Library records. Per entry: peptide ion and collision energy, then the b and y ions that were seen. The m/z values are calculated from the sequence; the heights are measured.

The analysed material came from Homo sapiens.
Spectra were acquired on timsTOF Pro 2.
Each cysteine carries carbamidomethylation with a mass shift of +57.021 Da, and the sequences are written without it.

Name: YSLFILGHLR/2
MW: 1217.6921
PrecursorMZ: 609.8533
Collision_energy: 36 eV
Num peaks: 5
482.283 97 y4
595.367 100 y5
708.452 83 y6
855.520 86 y7
1055.636 41 y9

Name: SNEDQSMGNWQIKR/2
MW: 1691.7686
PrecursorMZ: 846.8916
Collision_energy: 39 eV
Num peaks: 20
303.214 100 y2
331.125 52 b3
416.298 64 y3
446.152 50 b4
544.357 42 y4
574.210 89 b5
661.242 100 b6
730.436 44 y5
792.283 64 b7
844.479 53 y6
849.304 72 b8
901.500 93 y7
963.347 72 b9
1032.541 90 y8
1119.573 53 y9
1149.427 66 b10
1247.631 73 y10
1277.485 62 b11
1362.658 67 y11
1390.569 43 b12

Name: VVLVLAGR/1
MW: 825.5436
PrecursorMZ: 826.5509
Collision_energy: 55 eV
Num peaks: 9
303.178 47 y3
312.228 64 b3
411.297 100 b4
416.262 58 y4
515.330 72 y5
524.381 62 b5
595.418 44 b6
628.414 53 y6
727.482 45 y7

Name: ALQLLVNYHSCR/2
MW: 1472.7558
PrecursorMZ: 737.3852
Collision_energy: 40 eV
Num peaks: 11
313.187 99 b3
426.271 100 b4
559.241 37 y4
638.424 85 b6
722.304 30 y5
752.466 87 b7
836.347 88 y6
935.415 98 y7
1048.499 47 y8
1161.583 89 y9
1289.642 36 y10

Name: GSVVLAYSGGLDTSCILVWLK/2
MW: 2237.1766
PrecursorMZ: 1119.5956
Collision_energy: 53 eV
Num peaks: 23
244.129 44 b3
260.197 71 y2
343.198 45 b4
446.276 94 y3
456.282 100 b5
527.319 22 b6
545.345 42 y4
658.429 48 y5
690.382 58 b7
771.513 81 y6
777.414 98 b8
834.436 96 b9
891.457 22 b10
931.543 31 y7
1004.541 31 b11
1018.575 20 y8
1119.623 62 y9
1220.616 69 b13
1234.650 65 y10
1404.755 73 y12
1461.777 76 y13
1548.809 84 y14
1693.847 40 b17